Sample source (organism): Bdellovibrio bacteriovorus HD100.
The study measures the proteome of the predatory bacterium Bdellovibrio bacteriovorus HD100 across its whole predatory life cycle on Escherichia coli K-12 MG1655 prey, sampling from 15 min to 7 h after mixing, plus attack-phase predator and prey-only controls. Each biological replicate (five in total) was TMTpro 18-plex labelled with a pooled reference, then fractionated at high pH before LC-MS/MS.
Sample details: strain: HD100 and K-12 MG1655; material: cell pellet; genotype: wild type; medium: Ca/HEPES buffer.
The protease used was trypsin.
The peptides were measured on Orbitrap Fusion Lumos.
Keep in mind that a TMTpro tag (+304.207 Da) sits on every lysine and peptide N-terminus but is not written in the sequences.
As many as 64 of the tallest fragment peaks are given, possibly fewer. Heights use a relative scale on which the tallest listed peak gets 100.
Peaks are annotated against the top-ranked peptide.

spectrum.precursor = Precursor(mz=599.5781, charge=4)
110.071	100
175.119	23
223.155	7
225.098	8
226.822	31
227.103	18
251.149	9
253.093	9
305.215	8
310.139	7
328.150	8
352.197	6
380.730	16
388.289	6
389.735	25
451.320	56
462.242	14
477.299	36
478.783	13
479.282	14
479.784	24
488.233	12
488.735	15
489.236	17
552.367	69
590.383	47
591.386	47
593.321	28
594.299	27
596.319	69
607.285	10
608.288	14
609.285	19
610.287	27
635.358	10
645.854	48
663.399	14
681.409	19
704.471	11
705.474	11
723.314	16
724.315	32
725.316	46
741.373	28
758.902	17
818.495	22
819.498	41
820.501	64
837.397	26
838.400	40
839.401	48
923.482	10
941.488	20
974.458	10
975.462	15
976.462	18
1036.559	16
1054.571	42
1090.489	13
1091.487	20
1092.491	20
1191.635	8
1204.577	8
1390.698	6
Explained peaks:
* 451.320 = y1
* 552.367 = y2
* 681.409 = y3
* 389.735 = y4^2+
* 479.282 = b2
* 594.299 = b3
* 741.373 = b4
* 941.488 = b6
* 1054.571 = b7
* 1191.635 = b8
* 596.319 = b8^2+
* 645.854 = b9^2+
* 758.902 = b11^2+
* 663.399 = y3-H2O
* 380.730 = y4-H2O^2+
* 923.482 = b6-H2O
* 1036.559 = b7-H2O
* 310.139 = internal-PET-H2O
* 328.150 = internal-PET
* 352.197 = internal-TLH
* 110.071 = immonium H
* 305.215 = tag ion
Candidate sequences: {"SSDFVTLHVPETPETK": "99%"}
Mass error: -4.0 ppm
Share of listed intensity explained: 41%
Protein's organism: Bdellovibrio bacteriovorus
Residues whose order the peaks leave open: S1-S2, V5-T6, P10-E11